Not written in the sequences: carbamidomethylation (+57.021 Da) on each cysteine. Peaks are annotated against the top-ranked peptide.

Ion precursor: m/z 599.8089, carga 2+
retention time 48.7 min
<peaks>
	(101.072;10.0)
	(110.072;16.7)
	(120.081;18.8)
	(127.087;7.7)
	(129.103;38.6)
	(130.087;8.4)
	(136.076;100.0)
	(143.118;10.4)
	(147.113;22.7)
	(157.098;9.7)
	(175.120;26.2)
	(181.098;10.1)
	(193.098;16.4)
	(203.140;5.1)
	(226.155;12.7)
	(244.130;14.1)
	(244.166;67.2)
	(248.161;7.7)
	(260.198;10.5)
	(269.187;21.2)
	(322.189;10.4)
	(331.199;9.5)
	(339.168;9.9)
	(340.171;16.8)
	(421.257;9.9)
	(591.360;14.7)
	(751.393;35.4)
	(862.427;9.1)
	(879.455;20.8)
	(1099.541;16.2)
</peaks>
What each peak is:
  175.120 y1
  322.189 y2
  421.257 y3
  591.360 y5
  751.393 y6
  879.455 y7
  1099.541 y9
  157.098 b2
  862.427 y7-NH3
  129.103 a2
  101.072 imm Q
  120.081 imm F
  136.076 imm Y
Sequence: VGYQCGLVFR
Confidence: 99%
Modified residues: only the fixed ones
Elemental formula: C54H83N15O14S
Share of listed intensity explained: 54%
Backbone bonds with an ion: 8 of 9
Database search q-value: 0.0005
From protein: Fibulin-1 (FBLN1, A0A3Q2GXX5)
Protein positions: 131-140
Cleavage: one end was not made by the enzyme
Residues whose order the peaks leave open: G6-L7

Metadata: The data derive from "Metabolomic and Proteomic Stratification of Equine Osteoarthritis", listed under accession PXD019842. The sample under study is from Equus caballus. The sample: material: synovial fluid; extract: ProteoMiner depleted. Digestion of the proteins employed trypsin. The mass spectrometer used for acquisition was Q Exactive.